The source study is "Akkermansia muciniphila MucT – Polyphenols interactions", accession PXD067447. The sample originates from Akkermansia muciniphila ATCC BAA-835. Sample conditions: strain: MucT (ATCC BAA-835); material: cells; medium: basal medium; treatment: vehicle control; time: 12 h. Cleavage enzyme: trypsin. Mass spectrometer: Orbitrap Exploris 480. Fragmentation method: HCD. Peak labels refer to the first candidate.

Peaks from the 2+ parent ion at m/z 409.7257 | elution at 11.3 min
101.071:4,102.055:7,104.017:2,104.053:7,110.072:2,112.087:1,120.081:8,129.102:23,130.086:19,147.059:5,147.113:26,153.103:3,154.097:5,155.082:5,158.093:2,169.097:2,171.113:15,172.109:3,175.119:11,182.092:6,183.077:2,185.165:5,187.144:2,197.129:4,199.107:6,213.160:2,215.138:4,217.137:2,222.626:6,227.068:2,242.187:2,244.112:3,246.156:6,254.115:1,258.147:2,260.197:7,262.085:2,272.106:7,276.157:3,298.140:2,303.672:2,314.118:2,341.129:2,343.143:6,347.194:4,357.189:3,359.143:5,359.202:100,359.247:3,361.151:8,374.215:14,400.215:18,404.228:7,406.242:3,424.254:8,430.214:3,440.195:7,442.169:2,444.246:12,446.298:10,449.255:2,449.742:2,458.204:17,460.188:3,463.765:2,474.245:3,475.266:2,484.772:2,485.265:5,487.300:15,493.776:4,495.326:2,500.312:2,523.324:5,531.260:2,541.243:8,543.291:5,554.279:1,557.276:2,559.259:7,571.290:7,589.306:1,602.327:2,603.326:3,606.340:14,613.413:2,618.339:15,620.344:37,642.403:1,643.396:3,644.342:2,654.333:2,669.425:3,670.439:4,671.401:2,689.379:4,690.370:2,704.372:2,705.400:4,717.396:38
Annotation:
147.113	y1 +K
260.197	y2 +I
446.298	y4 +SV
620.344	y5 +C[+71.0371]
717.396	y6 +P
359.202	y6++
199.107	b2 +TP
460.188	b4 +C[+71.0371]S
559.259	b5 +V
129.102	y1-H2O
130.086	y1-NH3
242.187	y2-H2O
215.138	y4-NH3++
602.327	y5-H2O
541.243	b5-H2O
654.333	b6-H2O
171.113	a2
531.260	a5
185.165	int. VI-CO
213.160	int. VI
244.112	int. PC[+71.0371]-CO
262.085	int. C[+71.0371]S
272.106	int. PC[+71.0371]
343.143	int. C[+71.0371]SV-H2O
361.151	int. C[+71.0371]SV
458.204	int. PC[+71.0371]SV
571.290	int. PC[+71.0371]SVI
Sequence: TPC[+71.0371]SVIK [probable, 90%]
Modifications: propionamide on C3
Calculated monoisotopic mass: 817.4368 Da
Precursor error: +0.1 ppm
Share of listed intensity explained: 54%
Backbone bonds with an ion: 6 of 6
Taxon: Akkermansia muciniphila
Neutral mass: 817.437 Da
Order not fixed by the main ion series: none